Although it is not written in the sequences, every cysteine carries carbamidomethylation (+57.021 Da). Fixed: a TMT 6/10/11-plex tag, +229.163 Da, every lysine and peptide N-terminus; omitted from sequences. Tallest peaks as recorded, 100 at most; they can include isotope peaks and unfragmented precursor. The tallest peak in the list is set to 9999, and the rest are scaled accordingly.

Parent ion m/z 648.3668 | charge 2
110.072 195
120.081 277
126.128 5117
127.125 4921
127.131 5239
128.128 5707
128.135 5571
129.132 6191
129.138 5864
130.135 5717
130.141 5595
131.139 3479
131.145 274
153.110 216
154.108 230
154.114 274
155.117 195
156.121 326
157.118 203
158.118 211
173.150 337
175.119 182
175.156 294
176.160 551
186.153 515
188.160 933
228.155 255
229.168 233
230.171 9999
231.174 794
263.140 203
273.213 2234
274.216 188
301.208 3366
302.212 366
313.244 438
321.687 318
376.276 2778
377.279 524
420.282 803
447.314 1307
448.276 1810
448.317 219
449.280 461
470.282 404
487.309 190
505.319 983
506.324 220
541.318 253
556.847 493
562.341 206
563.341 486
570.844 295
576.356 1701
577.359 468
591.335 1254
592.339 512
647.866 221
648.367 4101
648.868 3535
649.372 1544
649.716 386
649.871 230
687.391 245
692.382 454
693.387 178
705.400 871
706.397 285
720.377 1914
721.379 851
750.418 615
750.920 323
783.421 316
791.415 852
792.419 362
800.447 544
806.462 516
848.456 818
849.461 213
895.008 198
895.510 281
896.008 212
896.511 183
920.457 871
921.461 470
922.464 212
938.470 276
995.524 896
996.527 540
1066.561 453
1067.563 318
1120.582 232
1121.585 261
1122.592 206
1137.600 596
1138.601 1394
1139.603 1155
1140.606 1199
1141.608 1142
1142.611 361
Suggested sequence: AFE[Methyl]EAEK (probable)
Mods: methylation on E3
Matched intensity: 83%
Bond coverage: 6 of 6
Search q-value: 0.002
Protein's organism: Mus musculus
Assignments: y1 376.276, y2 505.319, y3 576.356, y4 705.400, y5 848.456, y6 995.524, b1 301.208, b2 448.276, b3 591.335, b4 720.377, b5 791.415, b6 920.457, y2-H2O 487.309, y4-H2O 687.391, a1 273.213, a2 420.282, a3 563.341, a4 692.382, prec 2+ 648.367, imm F 120.081, intact tag 230.171, reporter ion 126.128, reporter ion 127.125, reporter ion 127.131, reporter ion 128.128, reporter ion 128.135, reporter ion 129.132, reporter ion 129.138, reporter ion 130.135, reporter ion 130.141, reporter ion 131.139, reporter ion 131.145, intact tag isotope 231.174, a1 isotope 274.216, b1 isotope 302.212, y1 isotope 377.279, b2 isotope 449.280, y2 isotope 506.324, y3 isotope 577.359, b3 isotope 592.339, prec 2+ isotope 648.868, prec 2+ 2nd isotope 649.372, prec 2+ 3rd isotope 649.871, a4 isotope 693.387, y4 isotope 706.397, b4 isotope 721.379, b5 isotope 792.419, y5 isotope 849.461, b6 isotope 921.461, b6 2nd isotope 922.464, y6 isotope 996.527

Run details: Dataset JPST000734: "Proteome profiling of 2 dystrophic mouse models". This sample is of Mus musculus origin. Sample conditions: strain: C57BL/6 background; material: tibialis anterior muscle; health: mixed: healthy and Duchenne muscular dystrophy models; time: 16 weeks of age; multiplexed genotypes: wild type, mdx, mdx52 (3 mice each); fraction: IEF fraction 57. Protein digestion was performed with trypsin. Instrument: Q Exactive (fragmentation by HCD).